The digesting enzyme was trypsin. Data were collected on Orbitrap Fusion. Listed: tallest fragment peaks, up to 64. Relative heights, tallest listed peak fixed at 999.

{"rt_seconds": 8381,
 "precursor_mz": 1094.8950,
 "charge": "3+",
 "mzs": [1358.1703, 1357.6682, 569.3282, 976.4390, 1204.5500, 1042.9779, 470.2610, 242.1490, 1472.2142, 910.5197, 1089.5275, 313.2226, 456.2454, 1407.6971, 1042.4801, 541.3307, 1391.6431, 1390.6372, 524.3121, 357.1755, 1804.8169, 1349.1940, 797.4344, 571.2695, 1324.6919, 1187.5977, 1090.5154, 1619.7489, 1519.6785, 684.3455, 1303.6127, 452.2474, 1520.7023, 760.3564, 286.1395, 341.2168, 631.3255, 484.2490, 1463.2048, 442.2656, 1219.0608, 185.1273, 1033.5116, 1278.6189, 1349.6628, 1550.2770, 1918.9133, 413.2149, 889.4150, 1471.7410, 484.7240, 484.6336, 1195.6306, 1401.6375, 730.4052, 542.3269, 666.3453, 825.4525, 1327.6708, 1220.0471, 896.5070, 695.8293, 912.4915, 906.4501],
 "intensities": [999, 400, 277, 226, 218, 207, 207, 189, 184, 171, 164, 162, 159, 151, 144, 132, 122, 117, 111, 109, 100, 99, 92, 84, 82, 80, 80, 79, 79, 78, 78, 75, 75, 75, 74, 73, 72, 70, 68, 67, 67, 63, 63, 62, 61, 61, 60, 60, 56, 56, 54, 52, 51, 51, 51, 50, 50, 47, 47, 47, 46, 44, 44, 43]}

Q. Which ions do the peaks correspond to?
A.
  413.2149 y3
  484.2490 y4
  631.3255 y5
  760.3564 y6
  889.4150 y7
  976.4390 y8
  1089.5275 y9
  1204.5500 y10
  1303.6127 y11
  1390.6372 y12
  695.8293 y12^2+
  1519.6785 y13
  1804.8169 y16
  1357.6682 y24^2+
  1471.7410 y26^2+
  1033.5116 y28^3+
  185.1273 b2
  242.1490 b3
  341.2168 b4
  470.2610 b5
  569.3282 b6
  1463.2048 y26-NH3^2+
  452.2474 b5-H2O
  313.2226 a4
  442.2656 a5
  541.3307 a6
  286.1395 int. GVE
  357.1755 int. AGVE
  571.2695 int. PEDTK
  1358.1703 y24^2+ isotope
  1391.6431 y12 isotope

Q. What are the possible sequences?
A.
1) LAGVEVPEDTKILIGEVESVDISEEFAHEK	near certain